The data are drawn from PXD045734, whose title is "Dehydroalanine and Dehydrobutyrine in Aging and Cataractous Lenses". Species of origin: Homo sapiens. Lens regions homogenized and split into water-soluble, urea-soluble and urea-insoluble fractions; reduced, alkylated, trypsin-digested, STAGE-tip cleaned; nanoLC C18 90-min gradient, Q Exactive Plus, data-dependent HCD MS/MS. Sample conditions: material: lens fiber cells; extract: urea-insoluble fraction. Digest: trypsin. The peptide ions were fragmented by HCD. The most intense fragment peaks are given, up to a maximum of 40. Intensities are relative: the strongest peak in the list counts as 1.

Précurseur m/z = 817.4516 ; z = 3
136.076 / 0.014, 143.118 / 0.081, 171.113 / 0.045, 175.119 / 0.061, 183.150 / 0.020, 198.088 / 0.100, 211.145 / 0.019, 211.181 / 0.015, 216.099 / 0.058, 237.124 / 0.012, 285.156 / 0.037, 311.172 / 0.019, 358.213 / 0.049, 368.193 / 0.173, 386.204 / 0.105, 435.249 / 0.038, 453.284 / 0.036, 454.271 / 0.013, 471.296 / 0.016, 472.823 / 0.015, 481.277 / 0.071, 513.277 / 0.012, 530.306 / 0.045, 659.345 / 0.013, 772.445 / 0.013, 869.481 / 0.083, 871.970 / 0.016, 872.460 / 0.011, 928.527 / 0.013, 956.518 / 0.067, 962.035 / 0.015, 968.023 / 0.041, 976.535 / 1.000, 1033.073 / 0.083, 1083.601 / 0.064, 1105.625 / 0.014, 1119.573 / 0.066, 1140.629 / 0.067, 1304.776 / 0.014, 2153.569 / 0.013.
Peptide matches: unidentified